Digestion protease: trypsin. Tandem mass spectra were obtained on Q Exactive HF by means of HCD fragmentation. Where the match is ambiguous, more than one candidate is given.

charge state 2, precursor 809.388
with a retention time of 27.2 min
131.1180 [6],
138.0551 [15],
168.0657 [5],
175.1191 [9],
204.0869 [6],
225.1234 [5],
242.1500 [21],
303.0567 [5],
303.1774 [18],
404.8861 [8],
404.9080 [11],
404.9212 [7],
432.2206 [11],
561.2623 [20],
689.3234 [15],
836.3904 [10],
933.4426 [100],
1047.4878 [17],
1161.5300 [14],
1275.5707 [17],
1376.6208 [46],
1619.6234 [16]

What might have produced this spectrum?
IQTNNNPFQEEQR (prob. 0.99)

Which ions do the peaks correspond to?
y7 at 933.44, y11 at 1376.62, b2 at 242.15, y4 at 561.26, y2 at 303.18, y10 at 1275.57, y8 at 1047.49, y5 at 689.32, y9 at 1161.53, y3 at 432.22, y6 at 836.39, y1 at 175.12, b2-NH3 at 225.12

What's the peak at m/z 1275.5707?
What appears at m/z 1275.5707 is y10, namely the last 10 residues (NNNPFQEEQR), charge 1+.